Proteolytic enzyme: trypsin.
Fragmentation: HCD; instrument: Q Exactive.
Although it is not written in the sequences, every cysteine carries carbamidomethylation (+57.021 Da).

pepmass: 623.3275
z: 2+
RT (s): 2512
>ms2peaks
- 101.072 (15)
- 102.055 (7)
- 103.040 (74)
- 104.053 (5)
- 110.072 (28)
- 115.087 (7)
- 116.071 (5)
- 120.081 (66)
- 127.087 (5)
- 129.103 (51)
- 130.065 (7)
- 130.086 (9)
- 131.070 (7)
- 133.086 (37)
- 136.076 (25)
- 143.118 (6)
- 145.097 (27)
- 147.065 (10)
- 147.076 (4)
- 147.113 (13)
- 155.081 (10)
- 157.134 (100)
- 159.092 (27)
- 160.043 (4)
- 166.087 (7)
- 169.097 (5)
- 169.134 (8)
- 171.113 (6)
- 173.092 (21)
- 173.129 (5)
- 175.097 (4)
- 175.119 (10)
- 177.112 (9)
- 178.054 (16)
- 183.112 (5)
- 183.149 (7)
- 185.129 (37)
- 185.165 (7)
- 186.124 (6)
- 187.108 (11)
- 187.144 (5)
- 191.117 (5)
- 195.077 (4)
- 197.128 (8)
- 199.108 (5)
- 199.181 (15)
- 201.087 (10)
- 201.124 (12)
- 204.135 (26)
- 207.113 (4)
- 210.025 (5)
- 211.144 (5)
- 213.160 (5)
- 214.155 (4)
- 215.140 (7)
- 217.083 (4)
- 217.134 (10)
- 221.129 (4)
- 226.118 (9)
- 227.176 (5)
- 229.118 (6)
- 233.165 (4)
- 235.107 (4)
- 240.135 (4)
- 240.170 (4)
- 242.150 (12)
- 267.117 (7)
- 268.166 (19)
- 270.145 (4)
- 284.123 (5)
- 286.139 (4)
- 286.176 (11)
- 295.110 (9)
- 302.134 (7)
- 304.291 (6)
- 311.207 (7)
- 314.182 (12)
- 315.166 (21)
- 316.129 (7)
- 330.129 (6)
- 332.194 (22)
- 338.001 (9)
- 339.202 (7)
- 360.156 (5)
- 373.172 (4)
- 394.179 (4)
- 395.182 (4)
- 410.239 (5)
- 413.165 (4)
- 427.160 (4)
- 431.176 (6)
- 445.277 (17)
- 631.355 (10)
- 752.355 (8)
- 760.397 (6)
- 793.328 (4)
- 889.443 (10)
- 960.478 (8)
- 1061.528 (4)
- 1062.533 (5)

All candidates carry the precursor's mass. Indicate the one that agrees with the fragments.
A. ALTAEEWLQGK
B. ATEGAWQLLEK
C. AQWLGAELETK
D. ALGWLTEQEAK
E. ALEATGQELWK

Pick A, ALTAEEWLQGK.

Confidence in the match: 99%
Annotated peaks: 157.134 = a2+, 129.103 = y1-H2O+, 185.129 = b2+, 159.092 = Imm-W, 204.135 = y2+, 332.194 = y3+, 315.166 = y3-NH3+, 268.166 = b3-H2O+, 445.277 = y4+, 101.072 = Imm-Q, 147.113 = y1+, 314.182 = y3-H2O+, 286.176 = b3+, 187.108 = y2-NH3+, 631.355 = y5+, 889.443 = y7+, 130.086 = y1-NH3+, 960.478 = y8+, 339.202 = b4-H2O+, 302.134 = int TAE, 102.055 = Imm-E, 330.129 = int AEE, 186.124 = y2-H2O+, 760.397 = y6+, 431.176 = int TAEE, 1062.533 = y9+ isotope, 284.123 = int TAE-H2O, 1061.528 = y9+